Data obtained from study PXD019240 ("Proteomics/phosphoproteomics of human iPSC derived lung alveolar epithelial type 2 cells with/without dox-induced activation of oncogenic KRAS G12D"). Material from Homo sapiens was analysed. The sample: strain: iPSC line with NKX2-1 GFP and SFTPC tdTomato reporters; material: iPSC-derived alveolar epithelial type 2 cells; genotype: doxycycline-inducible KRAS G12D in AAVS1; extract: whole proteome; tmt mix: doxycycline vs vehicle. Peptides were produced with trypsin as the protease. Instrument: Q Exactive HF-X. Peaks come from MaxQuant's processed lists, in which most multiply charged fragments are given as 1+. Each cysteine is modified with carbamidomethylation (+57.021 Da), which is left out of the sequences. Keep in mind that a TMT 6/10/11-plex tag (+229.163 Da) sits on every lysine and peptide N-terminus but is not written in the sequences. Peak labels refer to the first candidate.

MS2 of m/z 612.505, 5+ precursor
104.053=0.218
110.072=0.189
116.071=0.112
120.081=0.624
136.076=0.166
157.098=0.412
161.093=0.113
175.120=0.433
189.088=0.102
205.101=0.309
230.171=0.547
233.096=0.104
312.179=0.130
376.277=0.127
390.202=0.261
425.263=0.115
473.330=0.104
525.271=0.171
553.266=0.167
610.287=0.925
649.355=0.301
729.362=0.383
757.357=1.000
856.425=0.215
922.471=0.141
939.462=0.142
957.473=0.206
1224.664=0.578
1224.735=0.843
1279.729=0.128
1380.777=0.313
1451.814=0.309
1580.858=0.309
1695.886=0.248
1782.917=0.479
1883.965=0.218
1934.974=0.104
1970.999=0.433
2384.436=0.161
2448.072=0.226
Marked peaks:
- 175.120: y1
- 312.179: y2
- 425.263: y3
- 649.355: y5
- 922.471: y7
- 1279.729: y8
- 1380.777: y9
- 1451.814: y10
- 1580.858: y11
- 1695.886: y12
- 1782.917: y13
- 1883.965: y14
- 1970.999: y15
- 390.202: b1
- 553.266: b2
- 610.287: b3
- 757.357: b4
- 856.425: b5
- 957.473: b6
- 939.462: b6-H2O
- 525.271: a2
- 729.362: a4
- 161.093: int ST-CO
- 189.088: int ST
- 205.101: int TM-CO
- 233.096: int TM
- 104.053: imm M
- 110.072: imm H
- 120.081: imm F
- 136.076: imm Y
- 230.171: intact tag
Likeliest peptide: CYGFVTMSTSDEATKCISHLHR [0.99]
Formula: C125[13C]8H210N34[15N]2O40S3; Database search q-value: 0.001; Protein: Scaffold attachment factor B2 (SAFB2, Q14151); Precursor neutral mass: 3057.489 Da